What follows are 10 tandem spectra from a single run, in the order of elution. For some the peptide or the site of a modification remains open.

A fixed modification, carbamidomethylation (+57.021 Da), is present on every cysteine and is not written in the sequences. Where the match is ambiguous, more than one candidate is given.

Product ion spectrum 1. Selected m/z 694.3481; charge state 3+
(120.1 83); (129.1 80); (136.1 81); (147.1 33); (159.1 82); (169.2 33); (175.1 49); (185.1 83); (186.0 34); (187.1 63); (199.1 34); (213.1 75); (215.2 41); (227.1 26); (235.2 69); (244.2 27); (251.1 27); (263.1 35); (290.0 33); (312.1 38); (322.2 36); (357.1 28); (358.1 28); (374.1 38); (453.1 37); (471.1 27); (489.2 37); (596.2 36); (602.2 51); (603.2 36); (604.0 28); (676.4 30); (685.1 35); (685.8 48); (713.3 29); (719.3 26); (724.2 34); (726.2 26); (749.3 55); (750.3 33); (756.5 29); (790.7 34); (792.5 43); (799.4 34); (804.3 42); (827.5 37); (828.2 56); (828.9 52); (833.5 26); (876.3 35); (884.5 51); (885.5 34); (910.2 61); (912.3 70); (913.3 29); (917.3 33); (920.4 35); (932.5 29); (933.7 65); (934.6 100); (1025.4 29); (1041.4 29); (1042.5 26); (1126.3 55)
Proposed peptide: unknown
Observed mass: 2080.022 Da

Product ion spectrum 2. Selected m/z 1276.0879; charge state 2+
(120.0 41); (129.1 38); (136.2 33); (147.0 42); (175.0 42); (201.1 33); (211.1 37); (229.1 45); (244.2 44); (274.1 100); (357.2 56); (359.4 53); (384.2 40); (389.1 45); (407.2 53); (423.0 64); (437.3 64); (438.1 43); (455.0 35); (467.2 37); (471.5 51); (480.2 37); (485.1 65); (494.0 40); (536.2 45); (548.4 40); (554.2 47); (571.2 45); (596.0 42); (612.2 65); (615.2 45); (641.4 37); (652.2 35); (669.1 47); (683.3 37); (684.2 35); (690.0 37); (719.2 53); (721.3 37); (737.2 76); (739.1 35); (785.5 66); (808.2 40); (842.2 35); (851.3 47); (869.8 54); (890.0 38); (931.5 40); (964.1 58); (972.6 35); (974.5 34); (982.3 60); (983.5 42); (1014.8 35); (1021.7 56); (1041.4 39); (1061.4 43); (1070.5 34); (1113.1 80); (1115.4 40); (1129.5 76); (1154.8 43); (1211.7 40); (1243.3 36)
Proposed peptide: no peptide assigned
Observed mass: 2550.161 Da

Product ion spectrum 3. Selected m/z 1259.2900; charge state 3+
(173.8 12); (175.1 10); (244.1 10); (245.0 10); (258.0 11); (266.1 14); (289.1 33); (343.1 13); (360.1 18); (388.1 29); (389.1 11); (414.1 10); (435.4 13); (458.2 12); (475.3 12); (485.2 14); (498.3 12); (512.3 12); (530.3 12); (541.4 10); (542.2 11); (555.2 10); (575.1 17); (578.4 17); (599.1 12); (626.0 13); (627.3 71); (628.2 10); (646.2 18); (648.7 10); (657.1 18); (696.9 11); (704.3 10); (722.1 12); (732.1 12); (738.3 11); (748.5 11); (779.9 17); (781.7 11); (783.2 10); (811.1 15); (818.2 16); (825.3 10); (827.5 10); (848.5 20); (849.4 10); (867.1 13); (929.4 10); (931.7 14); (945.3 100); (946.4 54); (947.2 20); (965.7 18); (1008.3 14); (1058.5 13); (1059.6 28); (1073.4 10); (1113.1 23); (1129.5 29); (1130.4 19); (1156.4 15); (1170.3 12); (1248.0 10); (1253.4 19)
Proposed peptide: (+42.01)-MDVSQPPPQLLTAPSALATNFTSLPPPNMGGQHYR (confidence 90%)
Mods: acetylation on the N-terminus
Molecular formula: C167H259N45O51S2
Observed mass: 3774.848 Da
Order not fixed by the main ion series: S4-L24, P27-Y34
Peak identities:
* 173.8 = b1
* 175.1 = y1
* 289.1 = b2
* 360.1 = a3
* 388.1 = b3
* 475.3 = y3 or b4
* 530.3 = y9^2
* 627.3 = y11^2
* 945.3 = y8-NH3
* 946.4 = y8-NH3 13C
* 1059.6 = y9
* 1156.4 = y10

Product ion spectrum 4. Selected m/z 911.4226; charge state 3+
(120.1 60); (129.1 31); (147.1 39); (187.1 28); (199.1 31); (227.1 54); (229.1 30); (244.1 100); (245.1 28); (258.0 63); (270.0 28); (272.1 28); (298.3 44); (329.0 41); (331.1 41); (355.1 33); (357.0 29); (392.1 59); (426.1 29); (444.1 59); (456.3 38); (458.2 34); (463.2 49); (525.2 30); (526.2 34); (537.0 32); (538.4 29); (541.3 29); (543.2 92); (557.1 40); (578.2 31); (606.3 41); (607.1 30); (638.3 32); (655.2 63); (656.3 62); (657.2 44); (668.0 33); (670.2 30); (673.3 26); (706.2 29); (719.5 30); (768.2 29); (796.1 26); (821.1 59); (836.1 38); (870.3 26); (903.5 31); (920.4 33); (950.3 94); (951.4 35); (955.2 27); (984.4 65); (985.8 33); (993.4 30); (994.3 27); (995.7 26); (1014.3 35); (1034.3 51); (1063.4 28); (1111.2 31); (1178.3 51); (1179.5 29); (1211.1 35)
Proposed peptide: SGGELVLPEALEDLMDLEDQDAGGMK (confidence 99%)
Mods: none
Molecular formula: C114H186N28O45S2
Observed mass: 2731.246 Da
Order not fixed by the main ion series: S1-E4, L7-M15, G23-M25
Peak identities:
* 129.1 = y1-H2O
* 147.1 = y1
* 272.1 = b6^2
* 331.1 = b4
* 392.1 = y4
* 426.1 = b5-H2O
* 444.1 = b5
* 463.2 = y5
* 543.2 = b6
* 578.2 = y6
* 706.2 = y7
* 821.1 = y8
* 950.3 = y9
* 951.4 = y9 13C
* 1014.3 = b19^2
* 1063.4 = y10
* 1178.3 = y11
* 1179.5 = y11 13C

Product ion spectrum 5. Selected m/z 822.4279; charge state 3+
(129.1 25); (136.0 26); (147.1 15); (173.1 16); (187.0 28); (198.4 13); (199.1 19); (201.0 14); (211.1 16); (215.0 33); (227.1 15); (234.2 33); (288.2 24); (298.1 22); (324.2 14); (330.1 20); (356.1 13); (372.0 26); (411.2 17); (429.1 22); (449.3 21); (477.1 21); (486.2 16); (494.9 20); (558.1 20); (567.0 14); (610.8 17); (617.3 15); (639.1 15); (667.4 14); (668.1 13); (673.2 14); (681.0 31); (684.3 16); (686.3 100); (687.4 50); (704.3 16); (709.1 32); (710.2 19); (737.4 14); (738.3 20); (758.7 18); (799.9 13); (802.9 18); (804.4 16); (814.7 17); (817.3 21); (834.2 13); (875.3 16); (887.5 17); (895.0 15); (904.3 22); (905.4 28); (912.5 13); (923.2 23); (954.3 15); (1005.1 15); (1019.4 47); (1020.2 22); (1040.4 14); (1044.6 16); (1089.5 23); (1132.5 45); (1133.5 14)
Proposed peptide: ITPDYFWPSLLIDSMPLLESK (confidence 99%)
Mods: none
Molecular formula: C117H177N23O33S
Observed mass: 2464.262 Da
Order not fixed by the main ion series: I1-T2, P3-F6, W7-L10, P16-E19
Peak identities:
* 136.0 = immonium Y
* 147.1 = y1
* 187.0 = a2
* 215.0 = b2
* 234.2 = y2
* 567.0 = y10^2
* 610.8 = b10^2
* 667.4 = b11^2
* 686.3 = y6
* 687.4 = y6 13C
* 737.4 = b6
* 817.3 = y7
* 904.3 = y8
* 1019.4 = y9
* 1020.2 = y9 13C
* 1132.5 = y10
* 1133.5 = y10 13C

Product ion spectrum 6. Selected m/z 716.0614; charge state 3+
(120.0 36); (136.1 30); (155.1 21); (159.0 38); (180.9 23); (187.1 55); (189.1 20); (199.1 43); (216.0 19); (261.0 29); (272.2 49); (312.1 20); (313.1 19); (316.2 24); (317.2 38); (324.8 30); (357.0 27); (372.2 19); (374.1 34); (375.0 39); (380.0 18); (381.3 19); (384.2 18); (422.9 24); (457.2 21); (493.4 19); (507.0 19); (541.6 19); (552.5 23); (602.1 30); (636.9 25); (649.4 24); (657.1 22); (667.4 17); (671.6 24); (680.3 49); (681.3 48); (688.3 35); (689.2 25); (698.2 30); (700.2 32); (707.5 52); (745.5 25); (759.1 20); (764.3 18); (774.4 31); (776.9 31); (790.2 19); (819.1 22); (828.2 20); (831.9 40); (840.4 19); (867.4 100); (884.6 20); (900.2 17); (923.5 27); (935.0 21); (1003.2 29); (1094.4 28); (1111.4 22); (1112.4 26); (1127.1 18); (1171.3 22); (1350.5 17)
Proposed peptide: none found
Observed mass: 2145.162 Da

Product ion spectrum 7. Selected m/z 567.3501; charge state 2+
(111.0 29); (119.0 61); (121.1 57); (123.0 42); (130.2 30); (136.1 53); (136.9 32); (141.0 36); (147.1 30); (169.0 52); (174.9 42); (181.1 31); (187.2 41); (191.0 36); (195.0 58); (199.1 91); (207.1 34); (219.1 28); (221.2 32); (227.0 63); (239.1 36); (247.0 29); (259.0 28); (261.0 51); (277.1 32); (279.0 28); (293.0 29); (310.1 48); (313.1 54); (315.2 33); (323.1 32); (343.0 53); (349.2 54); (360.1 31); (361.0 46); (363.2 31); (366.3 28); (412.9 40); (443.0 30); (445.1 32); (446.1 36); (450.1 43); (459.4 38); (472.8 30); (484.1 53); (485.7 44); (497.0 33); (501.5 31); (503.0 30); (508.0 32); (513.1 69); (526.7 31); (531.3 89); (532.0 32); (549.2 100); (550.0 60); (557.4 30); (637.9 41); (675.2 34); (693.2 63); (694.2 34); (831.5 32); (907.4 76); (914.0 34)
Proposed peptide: unknown
Observed mass: 1132.686 Da

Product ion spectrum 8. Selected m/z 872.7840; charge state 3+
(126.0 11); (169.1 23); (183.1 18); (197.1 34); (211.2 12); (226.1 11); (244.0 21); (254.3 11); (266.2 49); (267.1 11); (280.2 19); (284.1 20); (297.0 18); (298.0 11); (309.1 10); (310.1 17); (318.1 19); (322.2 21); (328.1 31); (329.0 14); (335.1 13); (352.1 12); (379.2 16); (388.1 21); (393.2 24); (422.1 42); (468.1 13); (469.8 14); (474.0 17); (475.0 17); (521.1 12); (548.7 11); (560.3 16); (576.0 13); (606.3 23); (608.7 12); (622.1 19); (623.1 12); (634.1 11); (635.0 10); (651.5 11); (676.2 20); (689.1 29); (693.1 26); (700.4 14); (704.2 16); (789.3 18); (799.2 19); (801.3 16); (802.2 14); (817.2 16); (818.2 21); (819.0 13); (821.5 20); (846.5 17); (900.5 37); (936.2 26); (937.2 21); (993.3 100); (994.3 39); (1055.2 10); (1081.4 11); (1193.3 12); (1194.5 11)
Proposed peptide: no reliable match
Observed mass: 2615.330 Da

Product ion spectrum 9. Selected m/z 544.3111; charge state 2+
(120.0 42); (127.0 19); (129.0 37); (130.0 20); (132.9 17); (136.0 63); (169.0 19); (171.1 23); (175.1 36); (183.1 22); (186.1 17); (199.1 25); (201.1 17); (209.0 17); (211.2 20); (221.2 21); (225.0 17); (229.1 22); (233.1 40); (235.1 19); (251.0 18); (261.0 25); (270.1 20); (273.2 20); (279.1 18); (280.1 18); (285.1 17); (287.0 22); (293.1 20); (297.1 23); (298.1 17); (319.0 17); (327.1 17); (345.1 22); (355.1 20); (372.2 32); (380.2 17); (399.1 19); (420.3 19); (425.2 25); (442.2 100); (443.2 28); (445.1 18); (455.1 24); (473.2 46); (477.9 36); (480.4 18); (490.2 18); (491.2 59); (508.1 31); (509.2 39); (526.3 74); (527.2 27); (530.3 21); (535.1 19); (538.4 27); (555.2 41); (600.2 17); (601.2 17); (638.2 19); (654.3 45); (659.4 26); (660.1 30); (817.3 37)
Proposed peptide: unassigned
Observed mass: 1086.608 Da

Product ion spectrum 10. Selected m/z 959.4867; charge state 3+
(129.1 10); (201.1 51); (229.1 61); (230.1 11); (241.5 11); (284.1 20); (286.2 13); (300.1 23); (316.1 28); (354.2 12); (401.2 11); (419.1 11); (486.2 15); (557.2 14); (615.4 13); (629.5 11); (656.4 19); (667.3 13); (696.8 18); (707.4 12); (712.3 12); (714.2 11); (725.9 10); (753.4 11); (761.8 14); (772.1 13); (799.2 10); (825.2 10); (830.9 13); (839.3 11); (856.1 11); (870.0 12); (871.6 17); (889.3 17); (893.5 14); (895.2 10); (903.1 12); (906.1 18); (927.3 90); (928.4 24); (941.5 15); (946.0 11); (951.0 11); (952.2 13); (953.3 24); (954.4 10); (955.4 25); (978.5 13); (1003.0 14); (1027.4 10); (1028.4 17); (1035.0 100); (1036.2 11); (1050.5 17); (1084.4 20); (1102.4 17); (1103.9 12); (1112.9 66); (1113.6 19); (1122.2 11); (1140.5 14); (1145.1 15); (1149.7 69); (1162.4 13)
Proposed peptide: no reliable match
Observed mass: 2875.438 Da

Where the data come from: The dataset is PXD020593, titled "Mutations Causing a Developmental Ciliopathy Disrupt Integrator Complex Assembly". The study covers Drosophila melanogaster and Homo sapiens. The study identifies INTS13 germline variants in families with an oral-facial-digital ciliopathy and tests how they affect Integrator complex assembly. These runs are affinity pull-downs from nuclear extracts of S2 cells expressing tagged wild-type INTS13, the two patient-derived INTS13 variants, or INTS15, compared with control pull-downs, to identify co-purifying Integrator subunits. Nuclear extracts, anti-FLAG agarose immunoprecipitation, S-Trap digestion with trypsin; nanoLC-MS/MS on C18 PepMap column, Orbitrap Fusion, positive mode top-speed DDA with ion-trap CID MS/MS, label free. Experimental condition: strain: S2. Peptides were produced with trypsin as the protease. Data acquired on Orbitrap Fusion. Expect fragment mass errors of up to 0.5 m/z.